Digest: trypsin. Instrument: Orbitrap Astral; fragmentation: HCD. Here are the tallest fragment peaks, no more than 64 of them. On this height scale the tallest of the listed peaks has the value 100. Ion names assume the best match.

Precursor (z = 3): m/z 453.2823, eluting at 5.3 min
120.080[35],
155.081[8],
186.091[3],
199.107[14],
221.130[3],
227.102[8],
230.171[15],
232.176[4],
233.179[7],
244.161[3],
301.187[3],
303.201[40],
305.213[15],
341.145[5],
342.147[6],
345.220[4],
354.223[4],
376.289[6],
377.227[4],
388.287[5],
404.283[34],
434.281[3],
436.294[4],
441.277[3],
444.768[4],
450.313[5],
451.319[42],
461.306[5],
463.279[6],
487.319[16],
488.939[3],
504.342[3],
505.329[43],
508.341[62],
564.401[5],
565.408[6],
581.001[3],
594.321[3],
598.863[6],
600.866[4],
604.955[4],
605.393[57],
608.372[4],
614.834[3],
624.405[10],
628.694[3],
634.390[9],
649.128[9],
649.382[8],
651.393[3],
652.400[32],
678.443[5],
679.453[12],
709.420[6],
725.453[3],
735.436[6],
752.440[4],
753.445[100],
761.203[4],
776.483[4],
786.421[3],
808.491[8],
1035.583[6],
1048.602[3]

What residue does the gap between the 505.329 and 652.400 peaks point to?
A difference of 147.071 is observed; it matches phenylalanine (F), residue mass 147.068.

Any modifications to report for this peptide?
Yes. The peptide carries the following: a TMTpro tag on the N-terminus and a TMTpro tag on K7.

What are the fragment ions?
120.080: imm F, 155.081: PG internal, 199.107: TP internal, 303.201: y3++, 305.213: whole tag, 376.289: a1, 404.283: b1, 451.319: y1, 487.319: b2-H2O, 505.329: b2, 508.341: y2, 605.393: y3, 624.405: a3, 634.390: b3-H2O, 652.400: b3, 725.453: a4, 735.436: b4-H2O, 753.445: b4

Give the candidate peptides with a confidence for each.
#1 [TMTpro]-VTFTPGK[TMTpro] (confidence 98%)

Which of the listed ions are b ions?
b1, b2, b3 and b4.

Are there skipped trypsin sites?
No.

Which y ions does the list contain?
y1, y2 and y3.